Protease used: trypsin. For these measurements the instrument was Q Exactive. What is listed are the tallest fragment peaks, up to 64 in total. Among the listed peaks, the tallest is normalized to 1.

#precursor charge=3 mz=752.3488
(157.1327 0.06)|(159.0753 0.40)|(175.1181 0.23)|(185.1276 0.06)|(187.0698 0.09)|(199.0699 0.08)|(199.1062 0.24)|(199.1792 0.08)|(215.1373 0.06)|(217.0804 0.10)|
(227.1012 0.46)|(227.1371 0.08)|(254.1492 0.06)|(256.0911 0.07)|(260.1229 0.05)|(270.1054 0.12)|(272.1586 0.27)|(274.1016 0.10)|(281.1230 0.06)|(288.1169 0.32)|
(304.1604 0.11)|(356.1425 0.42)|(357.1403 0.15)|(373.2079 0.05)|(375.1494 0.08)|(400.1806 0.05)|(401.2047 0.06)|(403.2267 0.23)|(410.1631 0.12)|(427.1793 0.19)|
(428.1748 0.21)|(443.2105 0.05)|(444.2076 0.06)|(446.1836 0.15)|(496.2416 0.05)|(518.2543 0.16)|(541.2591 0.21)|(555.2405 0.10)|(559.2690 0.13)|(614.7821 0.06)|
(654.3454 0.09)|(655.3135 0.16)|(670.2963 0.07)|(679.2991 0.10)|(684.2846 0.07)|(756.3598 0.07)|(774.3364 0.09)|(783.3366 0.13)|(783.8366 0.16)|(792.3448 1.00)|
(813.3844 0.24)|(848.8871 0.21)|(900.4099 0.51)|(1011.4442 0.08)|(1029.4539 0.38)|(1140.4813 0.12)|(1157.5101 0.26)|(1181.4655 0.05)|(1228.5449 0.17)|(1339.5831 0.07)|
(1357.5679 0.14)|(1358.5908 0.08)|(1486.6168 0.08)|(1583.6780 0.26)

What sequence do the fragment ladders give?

Converting the precursor at m/z 752.3488 (3+) to neutral mass gives 2254.025 Da.

y series (read from the C-terminus; start 19.018, water plus a proton):
y1 175.1181: +156.1003 = R
y2 304.1604: +129.0423 = E
y3 403.2267: +99.0663 = V
y4 518.2543: +115.0276 = D
y5 655.3135: +137.0592 = H
y6 756.3598: +101.0463 = T
y7 813.3844: +57.0246 = G
y8 900.4099: +87.0255 = S
y9 1029.4539: +129.0440 = E
y10 1157.5101: +128.0562 = Q
y11 1228.5449: +71.0348 = A
y 1583.6780: +355.1331 = an unresolved gap
Remaining mass between the last y ion and MH+: 671.35 = an unresolved gap

The b series is read from the N-terminus and starts from a proton (1.007):
b2 159.0753: +158.0680 = a gap that fits A + S, or G + T (order open)
b3 288.1169: +129.0416 = E
b4 375.1494: +87.0325 = S
b5 446.1836: +71.0342 = A
b6 559.2690: +113.0854 = L/I

Between the cleavages of b 559.2690 and y 1583.6780, by the precursor mass: 113.09 = L/I

Partial sequence: [gap 158.0680]ESALL[gap 355.1331]AQESGTHDVER. L = Leu or Ile.

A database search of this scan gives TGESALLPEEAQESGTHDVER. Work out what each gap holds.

158.0680: TG, 158.069 by calculation
355.1331: PEE, 355.138 by calculation
Calculated mass 2254.035 Da; observed 2254.025 Da.

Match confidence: 99%
Annotated peaks: 157.1327 [internal-AL-CO], 159.0753 [b2], 175.1181 [y1], 185.1276 [internal-AL], 187.0698 [internal-GE], 199.0699 [internal-ES-H2O], 199.1062 [internal-PE-CO], 217.0804 [internal-ES], 227.1012 [internal-PE], 254.1492 [internal-SAL-H2O], 256.0911 [internal-GES-H2O], 260.1229 [a3], 270.1054 [b3-H2O], 272.1586 [internal-SAL], 274.1016 [internal-GES], 288.1169 [b3], 304.1604 [y2], 356.1425 [internal-PEE], 357.1403 [b4-H2O], 375.1494 [b4], 403.2267 [y3], 427.1793 [internal-PEEA], 428.1748 [b5-H2O], 446.1836 [b5], 518.2543 [y4], 541.2591 [b6-H2O], 555.2405 [internal-PEEAQ], 559.2690 [b6], 614.7821 [y11^2], 654.3454 [b7-H2O], 655.3135 [y5], 670.2963 [y12-H2O^2], 679.2991 [y12^2], 756.3598 [y6], 783.3366 [y14-H2O^2], 783.8366 [y14-NH3^2], 792.3448 [y14^2], 813.3844 [y7], 848.8871 [y15^2], 900.4099 [y8], 1011.4442 [y9-H2O], 1029.4539 [y9], 1140.4813 [y10-NH3], 1157.5101 [y10], 1228.5449 [y11], 1339.5831 [y12-H2O], 1583.6780 [y14]